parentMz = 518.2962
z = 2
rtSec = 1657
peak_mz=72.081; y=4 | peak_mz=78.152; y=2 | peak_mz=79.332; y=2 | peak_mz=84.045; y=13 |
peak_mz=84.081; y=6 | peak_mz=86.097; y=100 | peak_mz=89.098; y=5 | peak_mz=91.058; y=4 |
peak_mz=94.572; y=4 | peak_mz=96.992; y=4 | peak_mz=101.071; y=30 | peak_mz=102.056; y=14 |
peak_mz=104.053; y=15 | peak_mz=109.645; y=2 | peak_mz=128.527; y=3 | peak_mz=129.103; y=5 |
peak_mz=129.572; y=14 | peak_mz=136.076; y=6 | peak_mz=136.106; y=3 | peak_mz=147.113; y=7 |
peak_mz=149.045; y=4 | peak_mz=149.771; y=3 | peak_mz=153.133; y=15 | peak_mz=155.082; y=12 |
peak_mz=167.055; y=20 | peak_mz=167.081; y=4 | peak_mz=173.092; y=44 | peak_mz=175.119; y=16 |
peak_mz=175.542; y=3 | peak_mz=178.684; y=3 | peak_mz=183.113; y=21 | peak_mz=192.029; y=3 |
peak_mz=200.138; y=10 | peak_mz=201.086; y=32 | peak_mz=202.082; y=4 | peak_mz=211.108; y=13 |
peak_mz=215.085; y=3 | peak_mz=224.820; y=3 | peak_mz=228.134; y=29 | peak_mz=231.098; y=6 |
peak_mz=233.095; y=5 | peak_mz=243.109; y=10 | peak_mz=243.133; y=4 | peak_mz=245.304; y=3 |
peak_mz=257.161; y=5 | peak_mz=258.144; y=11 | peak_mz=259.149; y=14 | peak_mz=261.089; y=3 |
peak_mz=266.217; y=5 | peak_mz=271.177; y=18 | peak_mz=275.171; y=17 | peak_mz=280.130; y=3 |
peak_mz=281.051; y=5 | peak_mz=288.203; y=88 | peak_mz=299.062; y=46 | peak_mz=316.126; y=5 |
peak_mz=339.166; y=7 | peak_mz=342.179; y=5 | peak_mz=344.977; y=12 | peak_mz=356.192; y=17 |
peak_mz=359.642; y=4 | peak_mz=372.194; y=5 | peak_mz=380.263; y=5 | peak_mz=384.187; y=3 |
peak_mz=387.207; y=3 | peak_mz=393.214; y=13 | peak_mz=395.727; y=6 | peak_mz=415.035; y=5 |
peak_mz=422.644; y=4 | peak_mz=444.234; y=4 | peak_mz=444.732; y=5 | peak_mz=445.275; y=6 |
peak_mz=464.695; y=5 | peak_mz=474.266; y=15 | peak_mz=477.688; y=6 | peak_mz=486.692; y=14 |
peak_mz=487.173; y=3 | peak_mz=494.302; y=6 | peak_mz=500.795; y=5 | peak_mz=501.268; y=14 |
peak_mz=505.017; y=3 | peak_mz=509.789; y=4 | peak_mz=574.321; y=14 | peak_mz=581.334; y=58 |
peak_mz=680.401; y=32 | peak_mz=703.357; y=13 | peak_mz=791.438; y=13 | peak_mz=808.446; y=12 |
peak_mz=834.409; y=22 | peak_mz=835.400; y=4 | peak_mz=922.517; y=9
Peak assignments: y1 153.133 | y2 266.217 | y3 380.263 | y4 494.302 | y5 581.334 | y6 680.401 | b2 228.134 | b3 356.192 | y1-NH3 136.106 | y7-NH3 791.438 | y7-H2O++ 395.727 | b2-NH3 211.108 | b3-NH3 339.166 | a2 200.138 | precursor-NH3++ 509.789 | internal SNN 316.126 | internal NQV 342.179 | imm(V) 72.081 | imm(Q-NH3) 84.045 | imm(L/I) 86.097 | imm(Q) 101.071
Best match: LNQVSNNIK[+6.0201] (99%)
Matched intensity: 35%
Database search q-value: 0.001
Protein match: Very-long-chain 3-oxoacyl-CoA reductase (Hsd17b12, O70503)
Location: 87-95
Protein's organism: Mus musculus
Observed mass: 1034.578 Da
Order taken from the database: L1-N2

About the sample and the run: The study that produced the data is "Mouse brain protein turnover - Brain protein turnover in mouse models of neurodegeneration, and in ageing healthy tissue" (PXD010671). The sample is from Mus musculus. Sample details: medium: heavy lysine (13C6-lysine) diet. Enzyme: trypsin. Spectra from Q Exactive, fragmentation method HCD.